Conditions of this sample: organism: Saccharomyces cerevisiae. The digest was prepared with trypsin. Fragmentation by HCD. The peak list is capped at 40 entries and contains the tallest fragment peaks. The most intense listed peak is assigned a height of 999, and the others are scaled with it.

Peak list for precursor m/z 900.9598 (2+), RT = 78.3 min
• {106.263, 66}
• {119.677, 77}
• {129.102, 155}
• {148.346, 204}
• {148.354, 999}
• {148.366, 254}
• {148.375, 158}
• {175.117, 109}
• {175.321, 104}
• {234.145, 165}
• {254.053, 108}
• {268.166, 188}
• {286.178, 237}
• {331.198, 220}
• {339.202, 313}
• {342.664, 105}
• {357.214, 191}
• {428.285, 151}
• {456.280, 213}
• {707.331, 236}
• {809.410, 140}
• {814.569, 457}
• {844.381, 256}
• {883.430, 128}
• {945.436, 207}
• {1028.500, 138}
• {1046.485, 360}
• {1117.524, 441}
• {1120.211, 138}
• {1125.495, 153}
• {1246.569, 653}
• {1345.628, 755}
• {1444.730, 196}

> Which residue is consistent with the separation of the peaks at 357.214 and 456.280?
The peaks are 99.066 apart, matching valine (V) with residue mass 99.068.

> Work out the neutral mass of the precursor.
Neutral mass = 2 × (m/z − 1.00728) = 1799.905 Da.

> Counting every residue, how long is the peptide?
17 residues in total.

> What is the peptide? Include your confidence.
LATAVVEATTHFDNPSK
Reliability: 0.99

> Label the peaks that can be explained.
1345.628 y12, 1246.569 y11, 1117.524 y10, 1046.485 y9, 339.202 b4-H2O, 844.381 y7, 286.178 b3, 707.331 y6, 331.198 y3, 456.280 b5, 945.436 y8, 1444.730 y13, 357.214 b4, 268.166 b3-H2O, 234.145 y2, 129.102 y1-H2O, 428.285 a5

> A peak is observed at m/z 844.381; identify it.
m/z 844.381 corresponds to y7, i.e. the last 7 residues (HFDNPSK), charge 1+.

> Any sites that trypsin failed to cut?
It has none.

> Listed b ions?
b3, b4 and b5.

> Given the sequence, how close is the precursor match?
Calculated m/z 900.9600 implies an error of -0.2 ppm.